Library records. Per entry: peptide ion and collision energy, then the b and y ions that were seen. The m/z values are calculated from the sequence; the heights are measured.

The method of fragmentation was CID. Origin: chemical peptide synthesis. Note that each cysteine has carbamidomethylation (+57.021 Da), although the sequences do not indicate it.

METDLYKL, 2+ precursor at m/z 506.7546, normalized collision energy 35
260.1969 [12] [y2]
261.0904 [38] [b2]
326.1892 [1] [y5^2]
362.1380 [7] [b3]
376.7131 [1] [y6^2]
423.2602 [13] [y3]
441.2073 [10] [b7^2]
441.2344 [10] [y7^2]
477.1650 [6] [b4]
536.3442 [9] [y4]
590.2490 [7] [b5]
651.3712 [13] [y5]
752.4189 [100] [y6]
753.3124 [65] [b6]
881.4073 [36] [b7]
881.4615 [36] [y7]

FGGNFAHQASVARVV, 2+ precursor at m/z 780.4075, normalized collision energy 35
217.1547 [1] [y2]
262.1186 [1] [b3]
351.2189 [1] [y7^2]
366.1666 [1] [b7^2]
373.2558 [9] [y3]
376.1616 [6] [b4]
415.2481 [1] [y8^2]
430.1959 [7] [b8^2]
444.2929 [21] [y4]
483.7776 [8] [y9^2]
509.2305 [1] [b10^2]
519.2961 [2] [y10^2]
523.2300 [5] [b5]
543.3613 [15] [y5]
592.8304 [3] [y11^2]
594.2671 [7] [b6]
594.2833 [7] [b12^2]
630.3933 [40] [y6]
649.8518 [7] [y12^2]
672.3338 [89] [b13^2]
678.3625 [21] [y13^2]
701.4304 [64] [y7]
706.8733 [16] [y14^2]
721.8680 [73] [b14^2]
731.3260 [54] [b7]
829.4890 [71] [y8]
859.3846 [29] [b8]
930.4217 [24] [b9]
966.5479 [100] [y9]
1017.4537 [8] [b10]
1037.5851 [52] [y10]
1116.5221 [11] [b11]
1184.6534 [10] [y11]
1187.5592 [10] [b12]
1298.6964 [1] [y12]
1343.6604 [1] [b13]
1355.7179 [1] [y13]
1412.7394 [1] [y14]
1442.7288 [1] [b14]

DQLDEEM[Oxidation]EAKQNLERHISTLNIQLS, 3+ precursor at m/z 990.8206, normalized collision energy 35
347.1925 [3] [y3]
357.1768 [2] [b3]
460.2766 [2] [y4]
472.2038 [3] [b4]
563.3168 [1] [y10^2]
574.3195 [3] [y5]
601.2464 [2] [b5]
603.2532 [1] [b10^2]
641.3673 [2] [y11^2]
667.2825 [2] [b11^2]
687.4036 [5] [y6]
724.3039 [3] [b12^2]
730.2890 [3] [b6]
762.4307 [4] [y13^2]
780.8459 [2] [b13^2]
788.4512 [4] [y7]
845.3672 [2] [b14^2]
875.4833 [100] [y8]
877.3244 [8] [b7]
883.4814 [5] [y15^2]
923.4178 [12] [b15^2]
947.5289 [12] [y16^2]
983.0474 [1] [y17^2]
1006.3670 [2] [b8]
1047.5687 [2] [y18^2]
1048.4893 [52] [b17^2]
1077.4041 [5] [b9]
1092.0052 [15] [b18^2]
1121.0864 [6] [y19^2]
1125.6262 [5] [y10]
1142.5292 [10] [b19^2]
1185.6078 [6] [y20^2]
1199.0712 [35] [b20^2]
1205.4990 [2] [b10]
1256.0927 [50] [b21^2]
1281.7274 [5] [y11]
1307.6425 [12] [y22^2]
1312.6346 [100] [b22^2]
1333.5576 [1] [b11]
1364.1846 [6] [y23^2]
1376.6639 [41] [b23^2]
1410.7699 [1] [y12]
1428.2139 [1] [y24^2]
1433.2061 [1] [b24^2]
1447.6006 [1] [b12]
1523.8540 [1] [y13]
1560.6846 [1] [b13]
1637.8970 [1] [y14]
1689.7272 [2] [b14]
1845.8284 [1] [b15]
1982.8872 [1] [b16]

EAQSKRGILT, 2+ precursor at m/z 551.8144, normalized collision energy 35
201.0870 [3] [b2]
233.1496 [13] [y2]
280.1818 [1] [y5^2]
329.1456 [7] [b3]
344.2292 [1] [y6^2]
346.2336 [1] [y3]
350.6905 [1] [b6^2]
379.2012 [1] [b7^2]
387.7452 [6] [y7^2]
403.2551 [3] [y4]
416.1776 [3] [b4]
435.7432 [13] [b8^2]
451.7745 [31] [y8^2]
487.2931 [79] [y9^2]
492.2853 [100] [b9^2]
544.2725 [10] [b5]
559.3562 [19] [y5]
687.4512 [16] [y6]
700.3737 [10] [b6]
757.3951 [7] [b7]
774.4832 [48] [y7]
870.4792 [25] [b8]
902.5418 [9] [y8]
973.5789 [1] [y9]
983.5632 [5] [b9]

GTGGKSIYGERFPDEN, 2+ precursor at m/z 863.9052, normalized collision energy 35
262.1034 [1] [y2]
273.1194 [1] [b4]
377.1303 [1] [y3]
401.2143 [8] [b5]
411.2112 [1] [b9^2]
474.1831 [12] [y4]
482.2120 [1] [y8^2]
488.2463 [6] [b6]
553.7831 [2] [b11^2]
601.3304 [14] [b7]
620.2856 [1] [y10^2]
621.2515 [10] [y5]
627.3173 [4] [b12^2]
675.8437 [2] [b13^2]
727.8492 [9] [y12^2]
733.3572 [100] [b14^2]
756.3599 [6] [y13^2]
764.3937 [16] [b8]
777.3526 [20] [y6]
784.8706 [17] [y14^2]
797.8784 [53] [b15^2]
821.4152 [3] [b9]
835.3945 [3] [y15^2]
906.3952 [7] [y7]
950.4578 [11] [b10]
963.4166 [46] [y8]
1106.5588 [18] [b11]
1126.4800 [66] [y9]
1239.5641 [18] [y10]
1253.6273 [25] [b12]
1326.5961 [43] [y11]
1350.6801 [1] [b13]
1454.6910 [1] [y12]
1465.7070 [2] [b14]
1511.7125 [1] [y13]
1568.7340 [1] [y14]
1594.7496 [1] [b15]

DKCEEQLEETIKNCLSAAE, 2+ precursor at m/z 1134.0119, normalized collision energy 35
377.1667 [1] [y4]
404.1598 [3] [b3]
490.2508 [2] [y5]
503.2553 [3] [y9^2]
533.2025 [4] [b4]
581.2401 [1] [b9^2]
618.3005 [2] [y11^2]
631.7639 [2] [b10^2]
650.2814 [4] [y6]
662.2450 [11] [b5]
688.3059 [1] [b11^2]
739.3638 [2] [y13^2]
752.3534 [3] [b12^2]
764.3243 [8] [y7]
790.3036 [14] [b6]
803.3931 [2] [y14^2]
809.3749 [5] [b13^2]
889.3902 [10] [b14^2]
892.4193 [76] [y8]
903.3876 [31] [b7]
932.4357 [6] [y16^2]
945.9323 [17] [b15^2]
989.4482 [23] [b16^2]
1005.5034 [25] [y9]
1012.4510 [8] [y17^2]
1024.9668 [40] [b17^2]
1032.4303 [36] [b8]
1060.4854 [93] [b18^2]
1076.4984 [100] [y18^2]
1106.5510 [45] [y10]
1161.4729 [33] [b9]
1235.5936 [32] [y11]
1262.5205 [22] [b10]
1364.6362 [38] [y12]
1375.6046 [59] [b11]
1477.7203 [23] [y13]
1503.6996 [19] [b12]
1605.7788 [11] [y14]
1617.7424 [7] [b13]
1734.8214 [8] [y15]
1777.7731 [4] [b14]
1863.8640 [6] [y16]
1890.8572 [7] [b15]
1977.8892 [1] [b16]

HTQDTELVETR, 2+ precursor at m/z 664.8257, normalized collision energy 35
239.1139 [38] [b2]
276.1666 [66] [y2]
309.1845 [1] [y5^2]
356.6485 [1] [b6^2]
367.1725 [2] [b3]
405.2092 [22] [y3]
413.1905 [1] [b7^2]
462.7247 [1] [b8^2]
482.1994 [27] [b4]
504.2776 [17] [y4]
527.2460 [2] [b9^2]
545.7724 [1] [y9^2]
583.2471 [6] [b5]
596.2962 [14] [y10^2]
617.3617 [35] [y5]
712.2897 [12] [b6]
746.4043 [13] [y6]
825.3737 [13] [b7]
847.4520 [62] [y7]
924.4421 [21] [b8]
962.4789 [50] [y8]
1053.4847 [50] [b9]
1090.5375 [100] [y9]
1154.5323 [5] [b10]
1191.5852 [55] [y10]

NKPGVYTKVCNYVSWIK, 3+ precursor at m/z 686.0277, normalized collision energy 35
199.1133 [1] [b4^2]
223.6417 [1] [y3^2]
243.1452 [2] [b2]
260.1969 [1] [y2]
267.1577 [1] [y4^2]
330.1792 [1] [b6^2]
340.1979 [1] [b3]
397.2194 [1] [b4]
398.2236 [1] [y6^2]
444.7505 [1] [b8^2]
446.2762 [1] [y3]
455.2451 [1] [y7^2]
494.2847 [1] [b9^2]
496.2878 [1] [b5]
533.3082 [1] [y4]
535.2604 [1] [y8^2]
574.3000 [1] [b10^2]
584.7946 [1] [y9^2]
631.3215 [1] [b11^2]
632.3766 [1] [y5]
648.8421 [3] [y10^2]
699.3659 [1] [y11^2]
712.8532 [1] [b12^2]
760.3988 [1] [b7]
762.3874 [1] [b13^2]
780.8976 [3] [y12^2]
795.4399 [1] [y6]
805.9034 [1] [b14^2]
830.4318 [1] [y13^2]
858.9425 [3] [y14^2]
888.4938 [1] [b8]
898.9431 [4] [b15^2]
907.4689 [100] [y15^2]
909.4828 [3] [y7]
955.4851 [1] [b16^2]
971.5164 [1] [y16^2]
987.5622 [1] [b9]
1069.5135 [2] [y8]
1147.5929 [1] [b10]
1168.5819 [1] [y9]
1296.6769 [1] [y10]
1397.7246 [1] [y11]
1424.6991 [1] [b12]
1523.7675 [1] [b13]